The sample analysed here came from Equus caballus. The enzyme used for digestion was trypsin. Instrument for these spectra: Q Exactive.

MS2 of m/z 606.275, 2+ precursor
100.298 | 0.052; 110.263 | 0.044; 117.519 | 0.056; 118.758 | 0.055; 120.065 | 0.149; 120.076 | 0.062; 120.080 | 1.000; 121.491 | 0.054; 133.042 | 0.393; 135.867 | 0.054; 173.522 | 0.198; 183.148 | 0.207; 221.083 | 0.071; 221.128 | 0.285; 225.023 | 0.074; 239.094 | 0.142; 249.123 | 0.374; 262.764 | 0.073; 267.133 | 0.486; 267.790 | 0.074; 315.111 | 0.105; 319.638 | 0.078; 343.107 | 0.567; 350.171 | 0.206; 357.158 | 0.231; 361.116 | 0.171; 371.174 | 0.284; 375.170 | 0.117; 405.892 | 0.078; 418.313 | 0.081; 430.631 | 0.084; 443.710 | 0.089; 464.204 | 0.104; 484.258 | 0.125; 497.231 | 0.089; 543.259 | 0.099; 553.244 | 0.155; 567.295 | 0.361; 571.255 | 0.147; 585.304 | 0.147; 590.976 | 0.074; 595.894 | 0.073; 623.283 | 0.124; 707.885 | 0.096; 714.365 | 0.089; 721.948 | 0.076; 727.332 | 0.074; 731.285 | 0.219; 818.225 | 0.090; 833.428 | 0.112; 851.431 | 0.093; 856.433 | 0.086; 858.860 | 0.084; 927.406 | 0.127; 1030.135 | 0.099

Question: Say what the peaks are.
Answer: 120.07 (y(1) +T), 267.13 (y(2) +F), 851.43 (y(7)), 361.12 (b(3) +EAC(+57.02)), 571.26 (b(5) +PI), 731.29 (b(6) +C(+57.02)), 249.12 (y(2)-H2O), 350.17 (y(3)-H2O), 623.28 (y(5)-H2O), 833.43 (y(7)-H2O), 343.11 (b(3)-H2O), 553.24 (b(5)-H2O), 927.41 (b(8)-H2O), 543.26 (a(5)), 357.16 (internal C(+57.02)IT-H2O), 371.17 (internal C(+57.02)PI), 375.17 (internal C(+57.02)IT), 484.26 (internal PIC(+57.02)I), 585.30 (internal PIC(+57.02)IT), 120.08 (imm F), 133.04 (imm C(cam))

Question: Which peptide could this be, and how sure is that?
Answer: EAC(+57.02)PIC(+57.02)ITFT
Confidence: 99%

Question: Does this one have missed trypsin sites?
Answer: Missed sites: 0.

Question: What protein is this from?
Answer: Lutropin/choriogonadotropin subunit beta (LHB, P08751), residues 41 to 50.

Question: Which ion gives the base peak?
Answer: Assignment for m/z 120.080: imm F, i.e. the immonium ion of phenylalanine.

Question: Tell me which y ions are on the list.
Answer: y1, y2 and y7.